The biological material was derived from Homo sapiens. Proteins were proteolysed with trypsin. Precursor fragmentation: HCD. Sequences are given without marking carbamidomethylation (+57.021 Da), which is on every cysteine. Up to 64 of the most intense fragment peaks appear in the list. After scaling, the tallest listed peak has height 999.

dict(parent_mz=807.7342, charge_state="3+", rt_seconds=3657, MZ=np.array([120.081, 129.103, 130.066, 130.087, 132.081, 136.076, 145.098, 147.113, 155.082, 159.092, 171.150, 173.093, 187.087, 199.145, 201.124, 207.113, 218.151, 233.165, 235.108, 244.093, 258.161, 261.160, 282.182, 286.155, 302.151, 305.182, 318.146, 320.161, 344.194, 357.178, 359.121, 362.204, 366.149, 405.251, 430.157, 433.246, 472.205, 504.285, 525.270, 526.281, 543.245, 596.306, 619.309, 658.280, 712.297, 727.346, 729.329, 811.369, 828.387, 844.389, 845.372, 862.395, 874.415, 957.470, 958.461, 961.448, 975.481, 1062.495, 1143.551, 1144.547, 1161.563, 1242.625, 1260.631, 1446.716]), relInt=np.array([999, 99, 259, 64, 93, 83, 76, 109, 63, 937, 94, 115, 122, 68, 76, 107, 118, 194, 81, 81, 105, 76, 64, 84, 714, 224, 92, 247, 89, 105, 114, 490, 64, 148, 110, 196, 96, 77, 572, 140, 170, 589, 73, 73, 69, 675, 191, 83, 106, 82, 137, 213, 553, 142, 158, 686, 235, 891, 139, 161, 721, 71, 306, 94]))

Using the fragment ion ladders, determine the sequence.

Precursor at m/z 807.7342 and 3+, hence neutral mass 2420.181 Da.

y ladder, read from the C-terminal end, beginning with water plus a proton (19.018):
y1 147.113: +128.095 = K
y2 218.151: +71.038 = A
y3 305.182: +87.031 = S
y4 362.204: +57.022 = G
y5 525.270: +163.066 = Y
y6 596.306: +71.036 = A
y7 727.346: +131.040 = M
y8 874.415: +147.069 = F
y9 961.448: +87.033 = S
y10 1062.495: +101.047 = T
y 1446.716: +384.221 = a gap, not read here
MH+ - last y ion: 974.47 = a gap, not read here

b series read N-terminus first; origin at a proton (1.007):
b2 173.093: +172.086 = possibly A + T (order not shown)
b3 320.161: +147.068 = F
b4 433.246: +113.085 = L/I
b5 504.285: +71.039 = A
b6 619.309: +115.024 = D
b8 862.395: +243.086 = possibly D + Q, or E + N, or G + W (order not shown)
b9 975.481: +113.086 = L/I
b10 1161.563: +186.082 = W
b11 1260.631: +99.068 = V

Joining the ladders at b 1260.631 and y 1062.495: 99.07 = V

Combined: {172.086}FLAD{243.086}LWVVTSFMAYGSAK. These steps give only the mass of each gap. L stands for leucine or isoleucine, which have the same mass.

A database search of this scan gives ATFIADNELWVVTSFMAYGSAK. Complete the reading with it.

Gap 172.086 -> AT (172.085)
Gap 243.086 -> NE (243.086)
Its calculated mass is 2420.172 Da, and the precursor gives 2420.181.

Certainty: 99%
Fragment assignments: 120.08 is F immonium; 159.09 is W immonium; 1062.50 is y10; 1161.56 is b10; 302.15 is b3-H2O; 961.45 is y9; 727.35 is y7; 596.31 is y6; 525.27 is y5; 874.42 is y8; 362.20 is y4; 1260.63 is b11; 320.16 is b3; 975.48 is b9; 305.18 is y3; 862.40 is b8; 433.25 is b4; 233.17 is int(FI-CO); 1144.55 is b10-H2O iso1; 958.46 is b9-NH3; 405.25 is a4; 957.47 is b9-H2O; 1143.55 is b10-H2O; 845.37 is b8-NH3; 218.15 is y2; 173.09 is b2; 359.12 is int(DNE); 430.16 is int(ADNE); 147.11 is y1; 207.11 is int(SF-CO); 258.16 is int(WV-CO); 357.18 is int(NEL); 129.10 is y1-H2O; 472.21 is int(DNEL); 171.15 is int(VV-CO); 1446.72 is y13; 344.19 is y4-H2O; 286.16 is int(WV); 136.08 is Y immonium; 844.39 is b8-H2O; 244.09 is int(NE); 235.11 is int(SF); 504.29 is b5; 145.10 is a2; 201.12 is y2-NH3; 261.16 is int(FI); 619.31 is b6; 1242.63 is b11-H2O; 199.15 is int(VV); 130.09 is y1-NH3; 366.15 is int(SFM); 155.08 is b2-H2O